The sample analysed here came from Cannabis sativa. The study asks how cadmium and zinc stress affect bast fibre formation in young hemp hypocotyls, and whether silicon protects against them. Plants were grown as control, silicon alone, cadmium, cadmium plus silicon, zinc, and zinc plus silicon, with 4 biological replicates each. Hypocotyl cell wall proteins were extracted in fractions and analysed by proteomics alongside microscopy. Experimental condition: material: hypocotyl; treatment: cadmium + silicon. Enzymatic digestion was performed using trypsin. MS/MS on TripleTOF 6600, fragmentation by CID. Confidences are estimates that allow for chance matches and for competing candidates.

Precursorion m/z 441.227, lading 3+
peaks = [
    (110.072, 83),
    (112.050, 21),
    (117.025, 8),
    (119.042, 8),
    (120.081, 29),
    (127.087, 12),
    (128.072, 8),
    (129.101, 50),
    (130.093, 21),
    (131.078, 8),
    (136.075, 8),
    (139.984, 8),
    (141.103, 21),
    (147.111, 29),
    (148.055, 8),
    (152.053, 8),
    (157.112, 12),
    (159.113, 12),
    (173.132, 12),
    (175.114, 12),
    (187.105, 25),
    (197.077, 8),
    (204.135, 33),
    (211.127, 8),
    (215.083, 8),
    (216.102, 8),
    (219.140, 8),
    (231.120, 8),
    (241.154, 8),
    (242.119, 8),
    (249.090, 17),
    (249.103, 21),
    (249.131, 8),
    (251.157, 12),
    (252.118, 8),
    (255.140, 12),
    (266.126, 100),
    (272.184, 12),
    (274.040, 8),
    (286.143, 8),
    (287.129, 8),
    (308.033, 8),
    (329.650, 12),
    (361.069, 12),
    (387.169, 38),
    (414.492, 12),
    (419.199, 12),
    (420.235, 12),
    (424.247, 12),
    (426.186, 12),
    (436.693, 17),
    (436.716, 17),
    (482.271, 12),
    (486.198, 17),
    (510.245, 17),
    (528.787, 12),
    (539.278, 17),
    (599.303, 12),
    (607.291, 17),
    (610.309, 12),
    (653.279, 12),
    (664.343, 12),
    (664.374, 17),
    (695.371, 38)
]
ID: HQPSAHDVFVGK
Match confidence: 95%
Modifications: none
Chemical formula: C59H88N18O17
Monoisotopic mass: 1320.6575 Da
Share of listed intensity explained: 42%
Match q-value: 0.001
Precursor neutral mass: 1320.659 Da
Order not shown by the fragments: H1-Q2, P3-H6, V8-F9
Annotated peaks: 110.072 (imm(H)), 120.081 (imm(F)), 129.101 (y1-18), 147.111 (y1), 187.105 (y2-17), 204.135 (y2), 252.118 (b5-18(2+)), 266.126 (b2), 329.650 (b6(2+)), 387.169 (b7(2+)), 510.245 (b9(2+)), 528.787 (y10(2+)), 664.374 (y6)